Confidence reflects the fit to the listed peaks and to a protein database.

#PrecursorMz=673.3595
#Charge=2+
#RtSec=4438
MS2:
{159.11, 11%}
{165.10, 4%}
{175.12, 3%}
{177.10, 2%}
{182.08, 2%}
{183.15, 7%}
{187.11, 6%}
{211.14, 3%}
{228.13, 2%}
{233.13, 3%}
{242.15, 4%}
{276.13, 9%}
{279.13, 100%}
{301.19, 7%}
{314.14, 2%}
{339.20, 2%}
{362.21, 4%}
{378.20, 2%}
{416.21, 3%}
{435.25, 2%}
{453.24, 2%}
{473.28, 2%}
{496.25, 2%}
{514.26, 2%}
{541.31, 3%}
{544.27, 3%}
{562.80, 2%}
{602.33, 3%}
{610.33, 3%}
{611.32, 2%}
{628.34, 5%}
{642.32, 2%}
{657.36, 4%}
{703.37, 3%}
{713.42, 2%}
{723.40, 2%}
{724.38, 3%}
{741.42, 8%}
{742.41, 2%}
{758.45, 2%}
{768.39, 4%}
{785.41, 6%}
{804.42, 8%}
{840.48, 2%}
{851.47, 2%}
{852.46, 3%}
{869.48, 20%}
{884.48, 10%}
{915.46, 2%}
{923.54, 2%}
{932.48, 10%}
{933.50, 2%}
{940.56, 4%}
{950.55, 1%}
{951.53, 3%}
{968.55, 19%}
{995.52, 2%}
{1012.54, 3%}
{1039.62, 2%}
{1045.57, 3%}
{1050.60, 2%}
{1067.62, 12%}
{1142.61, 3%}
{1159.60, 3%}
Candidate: SVFQVQLQDGPK, 0.99
Calculated monoisotopic mass: 1344.7038 Da; Share of listed intensity explained: 17%; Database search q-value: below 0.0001; Precursor neutral mass: 1344.704 Da
Matched peaks:
a2: 159.11
b2: 187.11
y3: 301.19
y4: 416.21
y5: 544.27
y6: 657.36
y7-NH3: 768.39
y7: 785.41
y8: 884.48
y9-NH3: 995.52
y9: 1012.54
y10: 1159.60

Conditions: The sample was prepared from Cupriavidus metallidurans CH34. Experimental condition: medium: Tris-buffered mineral salt medium with sodium gluconate. Peptides were generated by digestion with trypsin. Fragment spectra were generated by HCD and measured on Orbitrap Exploris 480.